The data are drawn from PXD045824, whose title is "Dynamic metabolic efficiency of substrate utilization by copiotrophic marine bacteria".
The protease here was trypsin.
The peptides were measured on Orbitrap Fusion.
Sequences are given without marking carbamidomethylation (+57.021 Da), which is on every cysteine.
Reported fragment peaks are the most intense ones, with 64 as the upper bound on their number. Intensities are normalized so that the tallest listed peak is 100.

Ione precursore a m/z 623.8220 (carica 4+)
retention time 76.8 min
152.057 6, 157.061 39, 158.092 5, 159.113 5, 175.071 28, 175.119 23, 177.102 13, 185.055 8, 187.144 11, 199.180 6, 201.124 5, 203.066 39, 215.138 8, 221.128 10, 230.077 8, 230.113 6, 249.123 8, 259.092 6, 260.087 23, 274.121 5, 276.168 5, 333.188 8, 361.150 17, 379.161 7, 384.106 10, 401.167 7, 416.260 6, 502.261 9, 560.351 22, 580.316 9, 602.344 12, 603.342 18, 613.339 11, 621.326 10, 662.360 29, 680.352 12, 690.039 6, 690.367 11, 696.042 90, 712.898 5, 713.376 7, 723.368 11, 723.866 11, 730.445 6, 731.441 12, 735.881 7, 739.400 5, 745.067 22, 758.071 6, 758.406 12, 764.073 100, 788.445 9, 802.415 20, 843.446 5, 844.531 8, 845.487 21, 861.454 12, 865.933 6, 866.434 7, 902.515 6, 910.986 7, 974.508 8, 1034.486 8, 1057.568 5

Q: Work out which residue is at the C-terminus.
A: Residue: arginine (R).

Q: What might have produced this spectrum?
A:
#1 SDGFTFVGTRPNRPDGLDKVTGR 99%

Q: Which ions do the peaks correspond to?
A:
764.073,y21+++
696.042,y19+++
203.066,b2+
662.360,y18+++
175.071,a2+
175.119,y1+
260.087,b3+
745.067,y20+++
560.351,y5+
845.487,y8+
802.415,y22+++
861.454,y16-NH3++
613.339,y17+++
221.128,internal FT-CO
580.316,y16+++
333.188,y3+
249.123,internal FT
185.055,b2-H2O+
910.986,y17-NH3++
401.167,internal DGLD
158.092,y1-NH3+
201.124,internal VT
1057.568,y10+

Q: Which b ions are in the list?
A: b2 and b3.